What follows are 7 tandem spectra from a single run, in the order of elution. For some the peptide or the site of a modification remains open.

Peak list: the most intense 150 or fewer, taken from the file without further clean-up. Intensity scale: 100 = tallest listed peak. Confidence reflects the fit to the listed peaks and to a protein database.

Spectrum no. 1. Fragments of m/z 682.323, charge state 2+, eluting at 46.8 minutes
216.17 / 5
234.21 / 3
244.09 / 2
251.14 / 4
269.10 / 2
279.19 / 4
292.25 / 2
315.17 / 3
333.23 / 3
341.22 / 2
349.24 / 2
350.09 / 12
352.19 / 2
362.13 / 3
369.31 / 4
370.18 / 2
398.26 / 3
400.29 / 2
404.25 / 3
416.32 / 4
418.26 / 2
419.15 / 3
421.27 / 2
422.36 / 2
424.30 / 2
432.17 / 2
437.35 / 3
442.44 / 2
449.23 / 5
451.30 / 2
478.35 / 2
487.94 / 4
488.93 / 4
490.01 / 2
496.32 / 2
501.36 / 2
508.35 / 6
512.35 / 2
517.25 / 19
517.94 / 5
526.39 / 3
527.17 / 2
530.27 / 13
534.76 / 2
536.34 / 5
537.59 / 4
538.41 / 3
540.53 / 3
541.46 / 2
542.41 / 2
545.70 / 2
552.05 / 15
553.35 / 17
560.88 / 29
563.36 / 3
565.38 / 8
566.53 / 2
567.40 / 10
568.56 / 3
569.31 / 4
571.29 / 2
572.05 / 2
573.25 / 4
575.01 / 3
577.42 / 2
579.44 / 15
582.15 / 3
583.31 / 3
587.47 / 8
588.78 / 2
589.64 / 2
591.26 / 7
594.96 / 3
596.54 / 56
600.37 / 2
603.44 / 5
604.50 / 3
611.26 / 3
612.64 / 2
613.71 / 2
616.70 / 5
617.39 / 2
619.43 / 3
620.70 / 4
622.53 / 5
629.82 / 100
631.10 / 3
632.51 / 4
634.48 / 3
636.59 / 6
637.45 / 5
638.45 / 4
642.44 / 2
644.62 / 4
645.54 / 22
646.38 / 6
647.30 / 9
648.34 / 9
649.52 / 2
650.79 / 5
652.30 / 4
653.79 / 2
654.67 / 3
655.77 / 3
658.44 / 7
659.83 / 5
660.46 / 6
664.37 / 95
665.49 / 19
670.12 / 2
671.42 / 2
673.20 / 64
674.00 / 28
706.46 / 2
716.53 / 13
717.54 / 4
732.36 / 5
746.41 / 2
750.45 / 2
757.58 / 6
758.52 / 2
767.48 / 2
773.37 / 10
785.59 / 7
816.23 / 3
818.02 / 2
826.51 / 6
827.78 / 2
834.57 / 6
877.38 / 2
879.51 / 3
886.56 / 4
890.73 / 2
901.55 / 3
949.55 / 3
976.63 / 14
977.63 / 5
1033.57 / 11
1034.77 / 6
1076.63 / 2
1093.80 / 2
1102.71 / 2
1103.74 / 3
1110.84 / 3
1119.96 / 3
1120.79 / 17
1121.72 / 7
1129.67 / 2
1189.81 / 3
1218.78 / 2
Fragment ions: [(416.32, "y3 +QLR"), (579.44, "y4 +Y"), (716.53, "y5 +H"), (879.51, "y6 +Y"), (976.63, "y7 +P"), (1033.57, "y8 +G"), (517.25, "y8^2+"), (1120.79, "y9 +S"), (560.88, "y9^2+"), (596.54, "y10^2+ +A"), (1076.63, "b9"), (552.05, "y9-H2O^2+"), (587.47, "y10-H2O^2+"), (216.17, "a2"), (673.20, "precursor-H2O^2+"), (717.54, "y5 iso1"), (977.63, "y7 iso1"), (1121.72, "y9 iso1")]
Putative peptide: (+57.02)-DASGPYHYQLR
Match confidence: 0.60
Alternatives: D(+57.02)ASGPYHYQLR (confidence 0.30)
Too few site-determining ions to place the modification firmly.

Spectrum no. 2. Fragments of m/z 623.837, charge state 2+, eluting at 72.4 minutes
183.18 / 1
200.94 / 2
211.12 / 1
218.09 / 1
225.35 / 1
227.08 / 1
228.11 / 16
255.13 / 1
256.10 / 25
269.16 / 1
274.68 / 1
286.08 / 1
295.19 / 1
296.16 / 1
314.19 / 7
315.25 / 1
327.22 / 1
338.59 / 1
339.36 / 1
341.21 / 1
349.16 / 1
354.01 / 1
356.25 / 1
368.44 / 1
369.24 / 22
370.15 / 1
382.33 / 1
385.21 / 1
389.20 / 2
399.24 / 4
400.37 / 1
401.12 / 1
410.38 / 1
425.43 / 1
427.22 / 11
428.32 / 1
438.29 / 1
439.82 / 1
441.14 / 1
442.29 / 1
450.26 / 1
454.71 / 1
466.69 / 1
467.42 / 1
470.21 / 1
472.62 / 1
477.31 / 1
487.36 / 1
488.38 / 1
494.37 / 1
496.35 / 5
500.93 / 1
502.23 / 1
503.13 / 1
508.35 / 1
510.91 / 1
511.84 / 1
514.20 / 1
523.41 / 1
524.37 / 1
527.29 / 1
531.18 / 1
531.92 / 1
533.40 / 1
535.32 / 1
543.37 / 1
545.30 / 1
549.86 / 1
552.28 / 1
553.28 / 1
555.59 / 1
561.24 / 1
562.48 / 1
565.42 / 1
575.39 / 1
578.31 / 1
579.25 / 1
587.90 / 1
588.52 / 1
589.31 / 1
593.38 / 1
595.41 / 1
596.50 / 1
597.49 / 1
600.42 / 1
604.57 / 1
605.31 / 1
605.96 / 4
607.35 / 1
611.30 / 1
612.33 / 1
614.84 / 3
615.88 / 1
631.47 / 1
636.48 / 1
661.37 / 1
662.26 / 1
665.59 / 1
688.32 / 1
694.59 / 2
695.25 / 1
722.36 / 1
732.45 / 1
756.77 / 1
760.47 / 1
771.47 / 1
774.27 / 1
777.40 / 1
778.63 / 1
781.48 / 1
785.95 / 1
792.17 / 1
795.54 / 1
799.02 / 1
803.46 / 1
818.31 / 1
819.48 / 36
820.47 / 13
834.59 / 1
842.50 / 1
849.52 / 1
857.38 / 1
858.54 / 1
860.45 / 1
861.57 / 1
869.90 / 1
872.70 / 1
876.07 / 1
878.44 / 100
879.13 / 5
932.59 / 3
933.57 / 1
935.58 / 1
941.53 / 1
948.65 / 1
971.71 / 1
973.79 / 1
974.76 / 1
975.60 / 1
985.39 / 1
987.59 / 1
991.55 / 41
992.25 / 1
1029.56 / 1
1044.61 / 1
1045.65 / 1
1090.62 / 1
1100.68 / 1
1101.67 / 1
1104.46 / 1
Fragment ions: [(496.35, "y4"), (878.44, "y8"), (991.55, "y9 +I"), (256.10, "b2 +(+57.02)-VV"), (369.24, "b3 +I"), (228.11, "a2"), (614.84, "precursor-H2O^2+"), (370.15, "b3 iso1")]
Putative peptide: (+57.02)-VVIPSTPYDAK
Match confidence: 0.65
Alternatives: something unlisted (confidence 0.35)

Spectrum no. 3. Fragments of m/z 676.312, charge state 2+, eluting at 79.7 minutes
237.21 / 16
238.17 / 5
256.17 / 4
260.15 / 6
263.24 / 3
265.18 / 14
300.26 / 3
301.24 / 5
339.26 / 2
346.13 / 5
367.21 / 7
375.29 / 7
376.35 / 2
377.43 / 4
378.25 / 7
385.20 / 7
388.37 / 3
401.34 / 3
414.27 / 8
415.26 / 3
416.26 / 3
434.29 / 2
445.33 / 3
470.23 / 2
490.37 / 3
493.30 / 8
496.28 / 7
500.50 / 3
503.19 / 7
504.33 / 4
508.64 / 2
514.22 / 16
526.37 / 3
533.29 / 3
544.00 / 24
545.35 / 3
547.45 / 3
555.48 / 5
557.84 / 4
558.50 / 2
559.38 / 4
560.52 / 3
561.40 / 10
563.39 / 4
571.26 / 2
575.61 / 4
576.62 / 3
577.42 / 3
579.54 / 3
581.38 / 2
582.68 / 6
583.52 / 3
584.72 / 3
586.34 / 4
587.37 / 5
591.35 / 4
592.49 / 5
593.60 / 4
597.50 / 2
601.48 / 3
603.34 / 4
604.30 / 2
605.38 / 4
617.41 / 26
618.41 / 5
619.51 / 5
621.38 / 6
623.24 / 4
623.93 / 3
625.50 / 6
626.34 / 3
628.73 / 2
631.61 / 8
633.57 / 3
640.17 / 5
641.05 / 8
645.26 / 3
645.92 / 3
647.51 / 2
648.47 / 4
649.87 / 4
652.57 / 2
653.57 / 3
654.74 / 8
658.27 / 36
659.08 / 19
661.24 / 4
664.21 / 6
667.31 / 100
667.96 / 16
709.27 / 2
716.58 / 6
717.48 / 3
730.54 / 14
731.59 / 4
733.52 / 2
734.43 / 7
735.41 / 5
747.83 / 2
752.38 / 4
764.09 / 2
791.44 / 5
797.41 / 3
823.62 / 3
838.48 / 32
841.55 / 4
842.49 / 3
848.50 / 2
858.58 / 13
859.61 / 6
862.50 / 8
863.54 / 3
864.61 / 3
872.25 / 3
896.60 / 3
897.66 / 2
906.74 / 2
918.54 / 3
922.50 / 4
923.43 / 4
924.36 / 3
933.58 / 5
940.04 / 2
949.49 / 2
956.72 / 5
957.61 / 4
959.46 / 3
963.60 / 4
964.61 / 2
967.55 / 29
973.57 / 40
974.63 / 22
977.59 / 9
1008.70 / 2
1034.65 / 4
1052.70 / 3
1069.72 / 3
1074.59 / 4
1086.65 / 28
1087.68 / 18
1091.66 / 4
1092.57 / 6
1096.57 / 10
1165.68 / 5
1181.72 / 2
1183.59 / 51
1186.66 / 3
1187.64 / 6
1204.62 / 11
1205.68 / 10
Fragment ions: [(375.29, "y3 +DLK"), (561.40, "y4 +W"), (838.48, "y6 +YN"), (967.55, "y7 +E"), (1096.57, "y8 +E"), (1183.59, "y9 +S"), (256.17, "b3 +(+26.02)-AAS"), (385.20, "b4 +E"), (514.22, "b5 +E"), (791.44, "b7 +YN"), (977.59, "b8 +W"), (1092.57, "b9 +D"), (367.21, "b4-H2O"), (496.28, "b5-H2O"), (959.46, "b8-H2O"), (667.31, "precursor-H2O^2+"), (376.35, "y3 iso1")]
Putative peptide: (+26.02)-AASEEYNWDLK
Match confidence: 0.80
Alternatives: something unlisted (confidence 0.20)

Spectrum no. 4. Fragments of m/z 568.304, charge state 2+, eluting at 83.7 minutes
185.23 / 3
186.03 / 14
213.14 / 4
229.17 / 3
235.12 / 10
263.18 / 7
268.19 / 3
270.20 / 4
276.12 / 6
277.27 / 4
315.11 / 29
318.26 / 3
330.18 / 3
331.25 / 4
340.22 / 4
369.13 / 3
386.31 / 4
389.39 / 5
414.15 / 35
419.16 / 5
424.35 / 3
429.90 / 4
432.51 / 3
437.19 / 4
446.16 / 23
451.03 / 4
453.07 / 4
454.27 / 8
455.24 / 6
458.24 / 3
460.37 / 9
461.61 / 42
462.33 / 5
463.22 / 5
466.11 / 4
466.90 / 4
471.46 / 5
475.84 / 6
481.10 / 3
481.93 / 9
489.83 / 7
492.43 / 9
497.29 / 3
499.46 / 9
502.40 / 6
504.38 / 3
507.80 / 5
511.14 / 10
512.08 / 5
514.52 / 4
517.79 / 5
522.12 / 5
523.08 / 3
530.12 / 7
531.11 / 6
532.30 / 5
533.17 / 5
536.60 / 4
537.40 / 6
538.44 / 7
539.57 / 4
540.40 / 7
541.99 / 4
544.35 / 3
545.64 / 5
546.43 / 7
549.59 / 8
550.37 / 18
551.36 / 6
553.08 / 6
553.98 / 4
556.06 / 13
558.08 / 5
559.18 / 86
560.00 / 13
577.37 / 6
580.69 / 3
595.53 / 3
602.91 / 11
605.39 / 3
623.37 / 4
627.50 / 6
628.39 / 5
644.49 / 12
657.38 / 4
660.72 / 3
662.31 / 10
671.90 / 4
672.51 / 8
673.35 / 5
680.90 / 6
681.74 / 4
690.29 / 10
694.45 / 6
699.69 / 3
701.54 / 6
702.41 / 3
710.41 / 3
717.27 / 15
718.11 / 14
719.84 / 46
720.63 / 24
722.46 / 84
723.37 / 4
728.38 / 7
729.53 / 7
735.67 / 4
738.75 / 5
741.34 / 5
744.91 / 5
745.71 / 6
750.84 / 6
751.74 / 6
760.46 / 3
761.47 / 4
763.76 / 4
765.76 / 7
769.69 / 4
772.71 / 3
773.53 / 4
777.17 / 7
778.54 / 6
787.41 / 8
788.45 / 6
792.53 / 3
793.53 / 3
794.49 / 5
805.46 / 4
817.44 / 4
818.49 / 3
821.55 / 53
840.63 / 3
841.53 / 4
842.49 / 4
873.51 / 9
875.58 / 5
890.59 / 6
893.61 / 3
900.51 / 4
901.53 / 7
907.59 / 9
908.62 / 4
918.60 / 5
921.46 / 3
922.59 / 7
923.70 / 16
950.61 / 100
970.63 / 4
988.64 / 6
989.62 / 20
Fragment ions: [(331.25, "y3 +LAK"), (446.16, "y4 +D"), (722.46, "y6 +YL"), (821.55, "y7 +V"), (950.61, "y8 +E"), (186.03, "b2 +(+57.02)-GA"), (315.11, "b3 +E"), (414.15, "b4 +V"), (690.29, "b6 +YL"), (989.62, "b9 +DLA"), (787.41, "b7-H2O"), (662.31, "a6"), (723.37, "y6 iso1")]
Putative peptide: (+57.02)-GAEVYLDLAK
Match confidence: 0.60
Alternatives: something unlisted (confidence 0.40)

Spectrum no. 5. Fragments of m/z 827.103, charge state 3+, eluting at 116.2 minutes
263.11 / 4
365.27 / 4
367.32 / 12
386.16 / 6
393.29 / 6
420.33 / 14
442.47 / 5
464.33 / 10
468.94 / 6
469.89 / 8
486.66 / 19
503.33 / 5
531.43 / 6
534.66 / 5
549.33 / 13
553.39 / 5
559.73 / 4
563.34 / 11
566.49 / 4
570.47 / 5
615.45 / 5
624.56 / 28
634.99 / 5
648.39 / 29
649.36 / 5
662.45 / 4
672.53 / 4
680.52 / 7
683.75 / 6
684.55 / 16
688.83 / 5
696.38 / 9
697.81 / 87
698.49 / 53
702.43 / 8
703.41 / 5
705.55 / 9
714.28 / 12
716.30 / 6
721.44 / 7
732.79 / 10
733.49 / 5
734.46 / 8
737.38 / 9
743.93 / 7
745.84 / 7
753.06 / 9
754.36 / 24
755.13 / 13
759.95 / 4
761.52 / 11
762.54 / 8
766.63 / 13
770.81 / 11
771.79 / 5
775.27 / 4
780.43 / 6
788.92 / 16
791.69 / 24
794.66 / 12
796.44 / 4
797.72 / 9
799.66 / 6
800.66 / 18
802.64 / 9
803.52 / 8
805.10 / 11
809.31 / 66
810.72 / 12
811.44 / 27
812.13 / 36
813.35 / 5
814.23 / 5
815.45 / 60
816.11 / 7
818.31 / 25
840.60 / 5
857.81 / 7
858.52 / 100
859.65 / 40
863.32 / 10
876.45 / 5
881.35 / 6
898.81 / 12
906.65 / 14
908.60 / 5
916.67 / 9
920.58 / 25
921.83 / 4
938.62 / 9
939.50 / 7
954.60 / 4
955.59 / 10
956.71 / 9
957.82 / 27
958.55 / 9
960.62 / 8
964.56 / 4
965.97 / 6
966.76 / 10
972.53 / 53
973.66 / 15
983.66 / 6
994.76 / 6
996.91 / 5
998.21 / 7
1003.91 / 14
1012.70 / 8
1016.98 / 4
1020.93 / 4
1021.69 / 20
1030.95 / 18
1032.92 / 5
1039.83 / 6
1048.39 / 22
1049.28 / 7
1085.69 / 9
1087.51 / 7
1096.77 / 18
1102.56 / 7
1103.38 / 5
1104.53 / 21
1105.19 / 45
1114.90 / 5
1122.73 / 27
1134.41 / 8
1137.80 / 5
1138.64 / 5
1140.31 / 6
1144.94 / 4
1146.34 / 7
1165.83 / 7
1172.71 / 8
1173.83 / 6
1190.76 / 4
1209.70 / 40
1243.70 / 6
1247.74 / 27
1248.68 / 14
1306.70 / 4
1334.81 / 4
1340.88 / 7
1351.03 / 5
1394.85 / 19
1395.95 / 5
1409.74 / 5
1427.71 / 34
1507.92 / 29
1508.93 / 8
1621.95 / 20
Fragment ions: [(420.33, "y4"), (549.33, "y5 +E"), (648.39, "y6 +V"), (761.52, "y7 +I"), (858.52, "y8 +P"), (972.53, "y9 +N"), (1085.69, "y10 +I"), (898.81, "y16^2+"), (1012.70, "y18^2+ +NN"), (1048.39, "y19^2+ +A"), (1104.53, "y20^2+ +L"), (570.47, "b5"), (684.55, "b6 +N"), (1247.74, "b11"), (624.56, "b11^2+"), (1394.85, "b12 +F"), (697.81, "b12^2+"), (1507.92, "b13 +I"), (754.36, "b13^2+"), (1621.95, "b14 +N"), (811.44, "b14^2+"), (916.67, "b16^2+ +PI"), (367.32, "b3-H2O"), (553.39, "b5-NH3"), (802.64, "b14-H2O^2+"), (1021.69, "b18-H2O^2+"), (955.59, "y17^2+ or y9-NH3"), (649.36, "y6 iso1"), (859.65, "y8 iso1"), (973.66, "y9 iso1"), (1248.68, "b11 iso1"), (1395.95, "b12 iso1"), (1508.93, "b13 iso1")]
Putative peptide: (+57.02)-ITLANNPSHLEFINPIVEGSTR
Match confidence: 0.60
Alternatives: something unlisted (confidence 0.40)

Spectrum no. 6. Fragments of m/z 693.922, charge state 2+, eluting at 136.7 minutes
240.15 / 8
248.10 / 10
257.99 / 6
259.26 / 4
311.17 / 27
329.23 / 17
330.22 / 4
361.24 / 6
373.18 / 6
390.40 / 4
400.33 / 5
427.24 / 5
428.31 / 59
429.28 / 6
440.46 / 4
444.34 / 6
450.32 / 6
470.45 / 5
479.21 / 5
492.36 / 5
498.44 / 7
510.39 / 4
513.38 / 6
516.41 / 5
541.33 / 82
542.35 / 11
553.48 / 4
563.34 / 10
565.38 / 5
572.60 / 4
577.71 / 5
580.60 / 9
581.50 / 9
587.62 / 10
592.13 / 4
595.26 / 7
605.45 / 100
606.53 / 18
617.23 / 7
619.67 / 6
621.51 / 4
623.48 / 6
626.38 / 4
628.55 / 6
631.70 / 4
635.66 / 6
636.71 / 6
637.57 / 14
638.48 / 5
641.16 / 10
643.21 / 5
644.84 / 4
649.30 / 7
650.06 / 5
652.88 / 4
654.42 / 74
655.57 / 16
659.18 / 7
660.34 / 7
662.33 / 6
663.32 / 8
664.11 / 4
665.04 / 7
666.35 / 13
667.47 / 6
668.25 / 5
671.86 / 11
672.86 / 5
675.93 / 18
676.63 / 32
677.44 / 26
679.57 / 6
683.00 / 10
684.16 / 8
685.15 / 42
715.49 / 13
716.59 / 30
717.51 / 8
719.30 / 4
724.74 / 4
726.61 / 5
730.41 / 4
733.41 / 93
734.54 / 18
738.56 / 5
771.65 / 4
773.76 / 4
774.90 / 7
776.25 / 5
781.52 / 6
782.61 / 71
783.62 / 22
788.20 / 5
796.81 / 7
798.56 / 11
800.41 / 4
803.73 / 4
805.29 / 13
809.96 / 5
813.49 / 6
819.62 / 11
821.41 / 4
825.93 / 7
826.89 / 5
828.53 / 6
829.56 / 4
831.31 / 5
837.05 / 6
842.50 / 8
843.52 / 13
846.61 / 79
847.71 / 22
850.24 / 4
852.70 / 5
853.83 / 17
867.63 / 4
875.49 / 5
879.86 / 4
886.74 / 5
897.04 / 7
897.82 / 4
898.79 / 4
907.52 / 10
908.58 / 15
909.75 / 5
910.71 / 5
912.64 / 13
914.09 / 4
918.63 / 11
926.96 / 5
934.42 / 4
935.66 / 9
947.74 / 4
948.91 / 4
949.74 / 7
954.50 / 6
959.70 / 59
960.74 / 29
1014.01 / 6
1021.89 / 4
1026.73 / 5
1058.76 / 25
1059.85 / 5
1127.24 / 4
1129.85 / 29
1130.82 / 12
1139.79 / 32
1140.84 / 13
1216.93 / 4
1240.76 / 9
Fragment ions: [(248.10, "y2 +TK"), (361.24, "y3 +L"), (605.45, "y5 +PF"), (733.41, "y6 +Q"), (846.61, "y7 +L"), (959.70, "y8 +L"), (1058.76, "y9 +V"), (1129.85, "y10 +A"), (329.23, "b3 +(+57.02)-ISA"), (428.31, "b4 +V"), (541.33, "b5 +L"), (654.42, "b6 +L"), (782.61, "b7 +Q"), (1026.73, "b9 +PF"), (1139.79, "b10 +L"), (1240.76, "b11 +T"), (715.49, "y6-H2O"), (240.15, "b2-H2O"), (311.17, "b3-H2O"), (400.33, "a4"), (513.38, "a5"), (685.15, "precursor-H2O^2+"), (429.28, "b4 iso1"), (542.35, "b5 iso1"), (606.53, "y5 iso1"), (655.57, "b6 iso1"), (734.54, "y6 iso1"), (783.62, "b7 iso1"), (847.71, "y7 iso1"), (960.74, "y8 iso1"), (1059.85, "y9 iso1"), (1130.82, "y10 iso1"), (1140.84, "b10 iso1")]
Putative peptide: (+57.02)-ISAVLLQPFLTK
Match confidence: 0.70
Alternatives: something unlisted (confidence 0.30)

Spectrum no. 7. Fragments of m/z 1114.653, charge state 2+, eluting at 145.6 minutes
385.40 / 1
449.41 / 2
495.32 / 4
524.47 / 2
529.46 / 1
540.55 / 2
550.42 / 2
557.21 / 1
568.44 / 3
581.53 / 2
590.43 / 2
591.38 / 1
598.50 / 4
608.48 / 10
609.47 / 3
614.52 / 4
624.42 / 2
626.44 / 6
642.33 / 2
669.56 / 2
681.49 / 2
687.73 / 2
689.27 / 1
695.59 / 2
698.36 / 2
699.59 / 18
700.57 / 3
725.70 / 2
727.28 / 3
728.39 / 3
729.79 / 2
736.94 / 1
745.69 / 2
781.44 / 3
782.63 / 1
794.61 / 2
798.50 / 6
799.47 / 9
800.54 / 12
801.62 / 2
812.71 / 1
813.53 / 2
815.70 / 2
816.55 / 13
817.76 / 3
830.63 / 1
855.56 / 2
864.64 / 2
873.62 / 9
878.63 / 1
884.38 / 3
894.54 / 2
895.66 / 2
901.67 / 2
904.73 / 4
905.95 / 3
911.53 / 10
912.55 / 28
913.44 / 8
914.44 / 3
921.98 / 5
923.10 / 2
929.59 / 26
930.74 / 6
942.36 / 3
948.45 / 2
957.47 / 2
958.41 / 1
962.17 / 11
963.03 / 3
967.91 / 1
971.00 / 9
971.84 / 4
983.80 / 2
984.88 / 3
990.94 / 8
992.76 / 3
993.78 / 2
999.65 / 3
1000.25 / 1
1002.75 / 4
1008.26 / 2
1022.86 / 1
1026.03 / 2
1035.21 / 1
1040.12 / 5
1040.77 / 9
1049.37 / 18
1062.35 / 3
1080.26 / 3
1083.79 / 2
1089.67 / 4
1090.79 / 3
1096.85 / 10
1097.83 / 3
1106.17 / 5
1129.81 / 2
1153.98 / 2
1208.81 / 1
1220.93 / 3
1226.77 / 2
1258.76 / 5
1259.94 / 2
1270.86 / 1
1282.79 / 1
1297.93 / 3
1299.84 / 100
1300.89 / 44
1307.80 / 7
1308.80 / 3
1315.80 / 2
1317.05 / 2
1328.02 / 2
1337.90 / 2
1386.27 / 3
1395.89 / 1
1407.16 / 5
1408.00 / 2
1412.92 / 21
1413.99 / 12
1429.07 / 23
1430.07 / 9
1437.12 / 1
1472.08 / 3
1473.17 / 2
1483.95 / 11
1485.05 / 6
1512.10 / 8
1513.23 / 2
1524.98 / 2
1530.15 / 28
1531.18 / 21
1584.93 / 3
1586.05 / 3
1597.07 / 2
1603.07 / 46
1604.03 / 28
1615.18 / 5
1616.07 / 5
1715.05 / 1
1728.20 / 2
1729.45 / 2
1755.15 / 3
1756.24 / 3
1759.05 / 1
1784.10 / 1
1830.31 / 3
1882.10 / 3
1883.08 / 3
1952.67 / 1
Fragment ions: [(699.59, "y7"), (800.54, "y8 +T"), (1083.79, "y11 +LGL"), (1220.93, "y12 +H"), (1307.80, "y13 +S"), (1603.07, "y16 +PVV"), (1830.31, "y19 +GGI"), (626.44, "b7"), (1315.80, "b14"), (1429.07, "b15 +L"), (1530.15, "b16 +T"), (1049.37, "b22^2+"), (495.32, "b6-H2O"), (608.48, "b7-H2O"), (1297.93, "b14-H2O"), (1512.10, "b16-H2O"), (598.50, "a7"), (971.00, "y10 or b20^2+"), (609.47, "b7-H2O iso1"), (700.57, "y7 iso1"), (801.62, "y8 iso1"), (1308.80, "y13 iso1"), (1430.07, "b15 iso1"), (1513.23, "b16-H2O iso1"), (1531.18, "b16 iso1"), (1604.03, "y16 iso1")]
Putative peptide: ALTLGGIPVVSHLGLTPQSVGVL
Match confidence: 0.99

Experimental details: The sample material stems from Bacillus subtilis subsp. subtilis str. 168. Recorded for this sample: strain: 168 trp+; material: cells; extract: trypsin digest; method: LTQ Orbitrap Elite, CID. Proteolysis was carried out with trypsin. Fragmentation technique: CID. Low-resolution MS/MS; allow 0.5 m/z on fragment masses.